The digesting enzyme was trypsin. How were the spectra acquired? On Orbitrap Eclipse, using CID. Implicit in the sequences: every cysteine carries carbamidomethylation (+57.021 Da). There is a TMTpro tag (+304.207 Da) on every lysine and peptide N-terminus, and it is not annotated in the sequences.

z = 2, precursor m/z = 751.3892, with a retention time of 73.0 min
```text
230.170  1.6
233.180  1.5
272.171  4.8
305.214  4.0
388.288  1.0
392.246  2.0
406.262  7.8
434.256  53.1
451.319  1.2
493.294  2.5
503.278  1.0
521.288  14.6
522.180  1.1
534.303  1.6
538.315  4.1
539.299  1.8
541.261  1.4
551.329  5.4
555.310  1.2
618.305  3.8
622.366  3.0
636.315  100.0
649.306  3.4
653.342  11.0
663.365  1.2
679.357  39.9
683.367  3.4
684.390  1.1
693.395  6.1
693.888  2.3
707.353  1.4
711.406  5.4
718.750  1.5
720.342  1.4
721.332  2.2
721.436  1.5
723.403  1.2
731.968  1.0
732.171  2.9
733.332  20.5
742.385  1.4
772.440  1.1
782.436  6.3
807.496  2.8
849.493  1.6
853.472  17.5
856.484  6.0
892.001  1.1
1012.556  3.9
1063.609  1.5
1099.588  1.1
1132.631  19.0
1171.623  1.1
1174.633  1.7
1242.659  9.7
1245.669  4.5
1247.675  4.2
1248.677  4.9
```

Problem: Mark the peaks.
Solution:
272.171 y2
305.214 whole tag
392.246 b1
551.329 y5-H3PO4
555.310 b2
622.366 y6-H3PO4
649.306 y5
683.367 b3
720.342 y6
721.436 y7-H3PO4
742.385 prec-H2O++
782.436 b4
849.493 y8-H3PO4
853.472 b5
1012.556 y9-H3PO4
1063.609 b7
1132.631 b8-H3PO4

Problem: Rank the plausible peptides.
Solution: SYQVAPLS[Phospho]PR (secure, 99%)

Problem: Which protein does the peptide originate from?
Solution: Disks large-associated protein 5 (Dlgap5, Q8K4R9), residues 321 to 330.

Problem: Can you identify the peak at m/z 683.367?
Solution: The ion at m/z 683.367 is b3, corresponding to the first 3 residues (SYQ), charge 1+.

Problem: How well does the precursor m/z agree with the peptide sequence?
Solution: Taking 751.3904 as the calculated m/z, the error equals -1.6 ppm.